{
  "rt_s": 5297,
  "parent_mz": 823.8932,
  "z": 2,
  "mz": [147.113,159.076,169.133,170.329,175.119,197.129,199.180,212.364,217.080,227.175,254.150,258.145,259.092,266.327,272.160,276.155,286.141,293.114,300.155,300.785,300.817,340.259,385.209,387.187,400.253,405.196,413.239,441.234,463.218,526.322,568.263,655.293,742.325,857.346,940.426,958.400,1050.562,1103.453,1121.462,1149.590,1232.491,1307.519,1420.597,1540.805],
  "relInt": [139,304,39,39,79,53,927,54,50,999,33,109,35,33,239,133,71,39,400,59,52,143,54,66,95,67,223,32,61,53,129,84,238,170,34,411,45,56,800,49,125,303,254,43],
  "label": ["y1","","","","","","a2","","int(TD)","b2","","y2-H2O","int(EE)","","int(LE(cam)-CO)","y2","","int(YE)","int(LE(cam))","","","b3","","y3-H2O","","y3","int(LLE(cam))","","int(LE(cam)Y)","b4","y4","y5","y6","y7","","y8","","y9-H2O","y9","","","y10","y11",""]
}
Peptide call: LLLE(cam)YTDSSYEEK
Posterior probability: 90%
Next best: none
Precursor error: -0.3 ppm
Share of listed intensity explained: 83%
Cleavages seen: 11 of 12
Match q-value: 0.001

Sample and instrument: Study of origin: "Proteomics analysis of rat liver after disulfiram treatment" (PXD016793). The specimen is from Rattus norvegicus. Sample details: strain: Sprague-Dawley; material: liver; treatment: disulfiram; dose: 100 mg/kg body weight; medium: standard diet; time: 12 weeks. The proteins were cleaved with trypsin. MS/MS on Q Exactive, fragmentation by HCD.